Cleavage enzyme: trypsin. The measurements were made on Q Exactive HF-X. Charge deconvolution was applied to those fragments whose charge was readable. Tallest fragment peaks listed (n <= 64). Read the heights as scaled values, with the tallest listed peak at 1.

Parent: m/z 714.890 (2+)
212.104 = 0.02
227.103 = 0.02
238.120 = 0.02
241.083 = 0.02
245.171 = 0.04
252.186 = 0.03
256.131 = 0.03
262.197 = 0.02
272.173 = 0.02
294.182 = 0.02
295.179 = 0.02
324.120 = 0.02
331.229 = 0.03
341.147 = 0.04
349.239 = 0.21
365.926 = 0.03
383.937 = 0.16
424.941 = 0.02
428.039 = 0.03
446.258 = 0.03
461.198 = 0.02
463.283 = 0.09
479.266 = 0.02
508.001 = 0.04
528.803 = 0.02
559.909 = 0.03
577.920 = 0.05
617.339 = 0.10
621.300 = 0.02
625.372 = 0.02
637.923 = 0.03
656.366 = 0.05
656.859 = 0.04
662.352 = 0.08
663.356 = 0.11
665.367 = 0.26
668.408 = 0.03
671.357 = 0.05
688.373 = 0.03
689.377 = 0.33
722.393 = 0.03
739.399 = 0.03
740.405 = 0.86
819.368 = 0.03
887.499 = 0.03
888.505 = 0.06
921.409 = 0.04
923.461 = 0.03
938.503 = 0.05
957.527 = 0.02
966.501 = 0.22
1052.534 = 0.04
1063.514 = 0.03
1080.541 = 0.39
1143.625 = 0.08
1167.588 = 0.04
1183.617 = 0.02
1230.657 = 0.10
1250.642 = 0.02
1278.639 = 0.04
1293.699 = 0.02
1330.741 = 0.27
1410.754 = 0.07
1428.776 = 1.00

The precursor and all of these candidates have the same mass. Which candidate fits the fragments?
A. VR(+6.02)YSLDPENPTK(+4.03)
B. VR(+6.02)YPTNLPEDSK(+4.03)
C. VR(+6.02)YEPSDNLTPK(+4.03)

A fits best.

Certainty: confident
Fragment matches: [(252.186, "y2"), (349.239, "y3"), (463.283, "y4"), (689.377, "y6"), (1167.588, "y10"), (262.197, "b2"), (625.372, "b5"), (740.405, "b6"), (966.501, "b8"), (1080.541, "b9"), (1278.639, "b11"), (331.229, "y3-H2O"), (446.258, "y4-NH3"), (245.171, "b2-NH3"), (722.393, "b6-H2O"), (1063.514, "b9-NH3"), (938.503, "a8"), (1250.642, "a11"), (1428.776, "precursor"), (212.104, "int(NP)"), (227.103, "int(PE)"), (341.147, "int(PEN)")]